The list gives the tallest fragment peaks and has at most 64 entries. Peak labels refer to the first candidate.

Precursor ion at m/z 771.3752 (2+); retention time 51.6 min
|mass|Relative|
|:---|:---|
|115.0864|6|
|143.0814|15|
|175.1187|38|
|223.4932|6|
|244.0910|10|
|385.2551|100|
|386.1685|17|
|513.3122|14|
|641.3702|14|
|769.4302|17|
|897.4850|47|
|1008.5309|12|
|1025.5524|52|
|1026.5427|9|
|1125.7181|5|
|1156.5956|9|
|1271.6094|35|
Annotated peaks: 115.09 is a(2) | 143.08 is b(2) | 175.12 is y(1) | 244.09 is int QD | 385.26 is y(3) | 386.17 is b(4) | 513.31 is y(4) | 641.37 is y(5) | 769.43 is y(6) | 897.49 is y(7) | 1008.53 is y(8)-NH3 | 1025.55 is y(8) | 1156.60 is y(9) | 1271.61 is y(10)
Candidate: AAQDMQQQQQPLR, probability 0.99
Calculated mass: 1540.7416 Da | Error: -3.7 ppm | Share of listed intensity explained: 95% | Bond coverage: 10 of 12 | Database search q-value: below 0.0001 | Source protein: Protein HflK (hflK, Q88DD5) | Protein positions: 388-400 | Species: Pseudomonas putida | Neutral mass: 1540.736 Da | Order taken from the database: P11-L12

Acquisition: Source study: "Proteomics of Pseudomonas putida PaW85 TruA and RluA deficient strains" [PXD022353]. Species: Pseudomonas putida KT2440. The sample: strain: PaW85 (KT2440 isogenic); material: whole cells; genotype: rluA deletion; medium: M9 glucose + casamino acids; time: mid-log phase. Digestion was done with trypsin. Spectrometer: LTQ Orbitrap XL.